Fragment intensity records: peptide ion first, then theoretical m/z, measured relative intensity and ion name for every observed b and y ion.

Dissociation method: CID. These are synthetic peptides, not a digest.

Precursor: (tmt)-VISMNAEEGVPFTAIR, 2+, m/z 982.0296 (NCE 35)
[329.239,28] "b(1)"
[359.240,2] "y(3)"
[442.323,31] "b(2)"
[460.288,4] "y(4)"
[529.355,25] "b(3)"
[607.356,3] "y(5)"
[660.395,16] "b(4)"
[704.409,100] "y(6)"
[774.438,32] "b(5)"
[803.477,7] "y(7)"
[817.914,4] "y(15)++"
[845.475,27] "b(6)"
[860.499,64] "y(8)"
[974.518,6] "b(7)"
[989.541,23] "y(9)"
[1103.560,40] "b(8)"
[1118.584,22] "y(10)"
[1160.582,39] "b(9)"
[1189.621,25] "y(11)"
[1259.650,88] "b(10)"
[1303.664,33] "y(12)"
[1434.705,19] "y(13)"
[1503.771,6] "b(12)"
[1521.737,49] "y(14)"
[1604.819,2] "b(13)"
[1634.821,43] "y(15)"
[1675.856,2] "b(14)"
[1788.940,6] "b(15)"

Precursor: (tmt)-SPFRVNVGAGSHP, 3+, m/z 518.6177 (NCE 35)
[317.202,2] "b(1)"
[359.216,2] "b(4)++"
[397.183,2] "y(4)"
[465.772,26] "b(6)++"
[468.220,2] "y(5)"
[497.265,2] "y(10)++"
[543.817,2] "b(8)++"
[579.335,3] "b(9)++"
[607.846,22] "b(10)++"
[619.325,2] "y(12)++"
[651.362,100] "b(11)++"
[719.891,58] "b(12)++"
[1301.716,1] "b(11)"

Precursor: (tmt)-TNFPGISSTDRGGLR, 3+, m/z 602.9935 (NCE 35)
[175.119,6] "y(1)"
[279.677,100] "y(5)++"
[331.218,7] "b(1)"
[337.191,4] "y(6)++"
[345.224,6] "y(3)"
[387.714,3] "y(7)++"
[402.246,21] "y(4)"
[431.230,6] "y(8)++"
[445.261,18] "b(2)"
[474.746,7] "y(9)++"
[531.289,1] "y(10)++"
[558.347,13] "y(5)"
[559.799,7] "y(11)++"
[592.329,46] "b(3)"
[608.326,3] "y(12)++"
[673.374,6] "y(6)"
[681.860,15] "y(13)++"
[689.382,6] "b(4)"
[703.367,13] "b(11)++"
[731.878,4] "b(12)++"
[738.881,30] "y(14)++"
[746.403,64] "b(5)"
[760.389,13] "b(13)++"
[774.422,3] "y(7)"
[816.931,54] "b(14)++"
[859.488,16] "b(6)"
[861.454,3] "y(8)"
[946.520,4] "b(7)"
[948.486,1] "y(9)"
[1033.552,1] "b(8)"
[1249.626,33] "b(10)"

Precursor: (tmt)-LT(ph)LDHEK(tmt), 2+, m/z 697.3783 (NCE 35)
[343.254,9] "b(1)"
[376.276,25] "y(1)"
[445.223,1] "b(5)++"
[505.318,9] "y(2)"
[509.744,4] "b(6)++"
[524.268,13] "b(2)"
[637.352,7] "b(3)"
[642.377,100] "y(3)"
[752.379,50] "b(4)"
[757.404,23] "y(4)"
[870.488,62] "y(5)"
[889.438,5] "b(5)"
[1018.481,10] "b(6)"
[1051.502,2] "y(6)"

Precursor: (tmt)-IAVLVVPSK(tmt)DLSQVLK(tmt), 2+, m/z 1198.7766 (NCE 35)
[343.254,2] "b(1)"
[376.276,4] "y(1)"
[414.291,10] "b(2)"
[489.360,3] "y(2)"
[513.360,21] "b(3)"
[588.428,3] "y(3)"
[626.444,32] "b(4)"
[716.487,1] "y(4)"
[725.512,46] "b(5)"
[740.979,2] "b(10)++"
[786.990,12] "y(10)++"
[803.519,3] "y(5)"
[824.581,42] "b(6)"
[836.524,7] "y(11)++"
[886.058,3] "y(12)++"
[905.066,3] "b(13)++"
[916.603,16] "y(6)"
[942.600,5] "y(13)++"
[954.600,2] "b(14)++"
[992.135,3] "y(14)++"
[1011.142,3] "b(15)++"
[1027.653,7] "y(15)++"
[1031.630,5] "y(7)"
[1365.923,2] "b(9)"
[1388.888,2] "y(8)"
[1475.920,3] "y(9)"
[1480.950,14] "b(10)"
[1572.973,100] "y(10)"
[1594.034,2] "b(11)"
[1672.041,34] "y(11)"
[1681.066,1] "b(12)"
[1771.109,14] "y(12)"
[1809.125,2] "b(13)"
[1884.193,12] "y(13)"
[1908.193,5] "b(14)"
[1983.262,3] "y(14)"

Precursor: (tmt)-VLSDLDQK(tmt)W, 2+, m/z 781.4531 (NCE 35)
[329.239,24] "b(1)"
[442.323,17] "b(2)"
[459.766,2] "y(5)++"
[529.355,14] "b(3)"
[562.355,11] "y(2)"
[644.382,65] "b(4)"
[679.408,55] "b(8)++"
[690.414,88] "y(3)"
[757.466,11] "b(5)"
[805.441,11] "y(4)"
[872.493,100] "b(6)"
[918.525,52] "y(5)"
[1000.551,9] "b(7)"
[1033.552,11] "y(6)"
[1120.584,25] "y(7)"
[1233.668,33] "y(8)"